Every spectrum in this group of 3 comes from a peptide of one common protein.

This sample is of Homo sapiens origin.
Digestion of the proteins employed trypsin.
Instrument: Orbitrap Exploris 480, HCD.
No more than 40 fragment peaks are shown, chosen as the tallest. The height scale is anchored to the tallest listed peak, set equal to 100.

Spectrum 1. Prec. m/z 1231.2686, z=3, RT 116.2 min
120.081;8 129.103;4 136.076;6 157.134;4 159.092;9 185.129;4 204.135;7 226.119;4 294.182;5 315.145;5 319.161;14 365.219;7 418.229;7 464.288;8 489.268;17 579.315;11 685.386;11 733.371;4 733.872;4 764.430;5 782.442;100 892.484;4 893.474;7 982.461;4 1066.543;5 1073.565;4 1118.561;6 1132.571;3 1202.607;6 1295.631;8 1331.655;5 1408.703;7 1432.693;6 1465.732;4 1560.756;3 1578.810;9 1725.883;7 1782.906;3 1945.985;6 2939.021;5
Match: LAEPQLREENDLGLFGYWQTEEYQPPVAVDGK
Probability correct: 99%
Ion assignments:
204.135,y2
319.161,y3
418.229,y4
489.268,y5
685.386,y7
782.442,y8
1073.565,y10
1202.607,y11
1331.655,y12
1432.693,y13
1560.756,y14
185.129,b2
1295.631,b11
1408.703,b12
1465.732,b13
733.371,b13(2+)
1578.810,b14
1725.883,b15
1782.906,b16
1945.985,b17
129.103,y1-H2O
764.430,y8-H2O
892.484,y9-H2O
893.474,y9-NH3
157.134,a2
226.119,int(PQ)
294.182,int(PPV)
315.145,int(WQ)
365.219,int(PPVA)
464.288,int(PPVAV)
579.315,int(PPVAVD)
120.081,imm(F)
136.076,imm(Y)
159.092,imm(W)
733.872,b13(2+) iso1

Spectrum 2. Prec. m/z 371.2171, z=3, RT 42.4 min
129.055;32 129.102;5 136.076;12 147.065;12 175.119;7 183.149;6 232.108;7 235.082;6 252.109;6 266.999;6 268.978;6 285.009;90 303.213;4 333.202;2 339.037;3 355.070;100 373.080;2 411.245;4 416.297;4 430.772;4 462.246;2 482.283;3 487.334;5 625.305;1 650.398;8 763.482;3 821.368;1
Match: NHPLYALKR
Probability correct: 99%
Ion assignments:
175.119,y1
303.213,y2
416.297,y3
487.334,y4
650.398,y5
763.482,y6
430.772,y7(2+)
333.202,y8(3+)
252.109,b2
462.246,b4
625.305,b5
235.082,b2-NH3
136.076,imm(Y)

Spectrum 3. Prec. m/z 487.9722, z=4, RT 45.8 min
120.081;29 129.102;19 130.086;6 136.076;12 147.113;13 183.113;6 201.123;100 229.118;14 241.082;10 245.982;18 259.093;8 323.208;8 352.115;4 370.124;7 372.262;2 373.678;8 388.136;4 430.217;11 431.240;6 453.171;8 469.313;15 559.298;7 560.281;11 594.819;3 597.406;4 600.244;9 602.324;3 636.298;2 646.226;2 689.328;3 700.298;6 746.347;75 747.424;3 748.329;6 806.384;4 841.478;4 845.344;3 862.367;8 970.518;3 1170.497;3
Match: EEEEEDAFEDEKPPKK
Probability correct: 99%
Ion assignments:
147.113,y1
372.262,y3
469.313,y4
597.406,y5
841.478,y7
970.518,y8
559.298,y9(2+)
594.819,y10(2+)
259.093,b2
388.136,b3
646.226,b5
129.102,y1-H2O
130.086,y1-NH3
241.082,b2-H2O
370.124,b3-H2O
323.208,int(KPP)
120.081,imm(F)

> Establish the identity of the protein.
DNA repair protein complementing XP-C cells (XPC, Q01831).

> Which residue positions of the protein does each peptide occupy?
EEEEEDAFEDEKPPKK (30-45), NHPLYALKR (643-651), LAEPQLREENDLGLFGYWQTEEYQPPVAVDGK (719-750).

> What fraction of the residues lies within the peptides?
That is 57 of 940 residues, so 6%.